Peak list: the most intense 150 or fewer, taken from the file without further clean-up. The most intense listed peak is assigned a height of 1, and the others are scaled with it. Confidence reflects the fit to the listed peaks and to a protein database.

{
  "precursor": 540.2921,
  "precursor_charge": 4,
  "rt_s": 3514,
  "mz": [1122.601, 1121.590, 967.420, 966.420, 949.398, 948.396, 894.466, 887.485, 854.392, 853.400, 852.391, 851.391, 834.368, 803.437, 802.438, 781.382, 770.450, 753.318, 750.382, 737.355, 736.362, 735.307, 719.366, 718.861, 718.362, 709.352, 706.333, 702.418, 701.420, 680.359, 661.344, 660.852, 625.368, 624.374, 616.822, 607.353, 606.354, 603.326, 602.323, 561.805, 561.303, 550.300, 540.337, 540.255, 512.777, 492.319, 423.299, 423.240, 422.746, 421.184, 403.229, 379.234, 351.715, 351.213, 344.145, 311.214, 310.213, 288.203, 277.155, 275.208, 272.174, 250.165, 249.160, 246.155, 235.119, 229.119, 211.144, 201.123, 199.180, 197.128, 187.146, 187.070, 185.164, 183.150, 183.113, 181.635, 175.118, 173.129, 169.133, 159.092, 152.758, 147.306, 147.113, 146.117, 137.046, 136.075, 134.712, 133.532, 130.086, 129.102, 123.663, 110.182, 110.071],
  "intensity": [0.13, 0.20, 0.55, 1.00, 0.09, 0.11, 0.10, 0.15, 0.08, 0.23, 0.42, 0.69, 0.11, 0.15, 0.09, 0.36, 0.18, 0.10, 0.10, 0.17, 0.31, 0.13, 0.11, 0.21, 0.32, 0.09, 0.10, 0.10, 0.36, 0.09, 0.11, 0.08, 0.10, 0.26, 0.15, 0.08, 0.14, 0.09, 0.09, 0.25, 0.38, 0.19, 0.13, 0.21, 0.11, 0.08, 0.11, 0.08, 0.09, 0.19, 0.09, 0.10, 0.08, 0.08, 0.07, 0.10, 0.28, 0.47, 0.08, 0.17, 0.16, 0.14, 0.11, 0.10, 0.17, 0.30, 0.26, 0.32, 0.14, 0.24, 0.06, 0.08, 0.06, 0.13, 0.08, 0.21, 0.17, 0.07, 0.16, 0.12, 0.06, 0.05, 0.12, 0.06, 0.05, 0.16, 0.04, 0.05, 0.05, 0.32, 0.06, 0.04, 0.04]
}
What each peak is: y1 +K (147.113), y2 +K (275.208), y6 (701.420), y6 2+ (351.213), y8 +AD (887.485), y9 2+ +H (512.777), y10 +P (1121.590), y10 2+ (561.303), y12 2+ +AQ (660.852), y13 2+ +D (718.362), b2 +IP (211.144), b3 +V (310.213), b4 +I (423.299), b6 +SN (624.374), y1-H2O (129.102), y1-NH3 (130.086), y11-NH3 2+ (616.822), y13-H2O 2+ (709.352), b5-H2O (492.319), b6-H2O (606.354), a2 (183.150), PHAD internal (421.184), Imm-H (110.071), b3 isotope (311.214), y10 2+ isotope (561.805), b6-H2O isotope (607.353), y6 isotope (702.418), y13 2+ isotope (718.861), y13 2+ 2nd isotope (719.366), y10 isotope (1122.601)
First choice: IPVISNVDAQPHADPDTIKK
Probability: 99%
Calculated monoisotopic mass: 2157.1430 Da; Error: -1.7 ppm; Explained intensity: 33%; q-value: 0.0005; Order taken from the database: I1-P2, S5-N6, A9-Q10, A13-D14, P15-I18

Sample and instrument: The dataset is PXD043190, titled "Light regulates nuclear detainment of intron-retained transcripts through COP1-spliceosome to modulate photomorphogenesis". Species: Arabidopsis thaliana. Conditions of this sample: genotype: DCS2 overexpression (YFP tag); treatment: immunoprecipitation bait DCS2 (YFP tag). Enzyme: trypsin. Measured on Orbitrap Fusion (HCD).